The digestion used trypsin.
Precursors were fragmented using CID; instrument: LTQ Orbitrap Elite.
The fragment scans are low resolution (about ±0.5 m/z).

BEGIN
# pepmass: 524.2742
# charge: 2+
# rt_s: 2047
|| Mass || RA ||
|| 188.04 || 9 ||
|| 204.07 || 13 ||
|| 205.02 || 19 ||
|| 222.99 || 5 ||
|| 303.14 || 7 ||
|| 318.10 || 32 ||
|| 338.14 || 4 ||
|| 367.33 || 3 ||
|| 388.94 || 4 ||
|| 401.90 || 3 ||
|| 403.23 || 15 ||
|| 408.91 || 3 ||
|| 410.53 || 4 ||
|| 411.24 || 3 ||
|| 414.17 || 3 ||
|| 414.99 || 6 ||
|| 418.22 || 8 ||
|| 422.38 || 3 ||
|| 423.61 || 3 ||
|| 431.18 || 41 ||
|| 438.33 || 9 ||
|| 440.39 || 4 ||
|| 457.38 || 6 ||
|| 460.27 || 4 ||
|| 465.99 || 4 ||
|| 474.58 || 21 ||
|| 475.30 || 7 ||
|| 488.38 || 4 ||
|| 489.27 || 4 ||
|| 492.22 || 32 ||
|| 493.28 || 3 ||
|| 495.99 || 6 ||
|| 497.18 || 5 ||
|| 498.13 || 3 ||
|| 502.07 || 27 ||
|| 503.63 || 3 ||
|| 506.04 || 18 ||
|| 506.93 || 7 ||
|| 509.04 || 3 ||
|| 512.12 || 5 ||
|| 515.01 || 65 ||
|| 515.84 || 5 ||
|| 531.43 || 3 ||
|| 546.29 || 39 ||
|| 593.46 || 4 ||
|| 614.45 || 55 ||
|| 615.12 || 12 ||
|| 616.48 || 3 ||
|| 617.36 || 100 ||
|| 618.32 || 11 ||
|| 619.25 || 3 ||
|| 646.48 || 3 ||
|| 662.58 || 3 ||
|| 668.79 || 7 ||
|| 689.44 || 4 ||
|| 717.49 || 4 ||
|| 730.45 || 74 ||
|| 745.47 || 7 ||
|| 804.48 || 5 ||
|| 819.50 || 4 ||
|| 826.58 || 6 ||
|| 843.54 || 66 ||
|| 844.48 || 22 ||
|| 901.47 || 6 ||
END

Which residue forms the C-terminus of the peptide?
Lysine, written K.

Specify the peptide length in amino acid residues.
10 residues long.

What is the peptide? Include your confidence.
GM(ox)LLADQVGK - good

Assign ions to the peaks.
{"188.04": "b2-NH3", "204.07": "y2", "205.02": "b2", "303.14": "y3", "318.10": "b3", "403.23": "a4", "431.18": "y4 or b4", "502.07": "b5", "515.01": "parent-H2O++", "546.29": "y5", "617.36": "y6", "618.32": "y6 iso1", "730.45": "y7", "745.47": "b7", "843.54": "y8", "901.47": "b9"}

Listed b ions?
b2, b3, b5, b7 and b9.

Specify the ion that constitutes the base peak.
The ion at m/z 617.36 is y6, corresponding to the last 6 residues (ADQVGK), charge 1+.

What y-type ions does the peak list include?
y2, y3, y5, y6, y7 and y8.

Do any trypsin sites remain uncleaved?
There are none.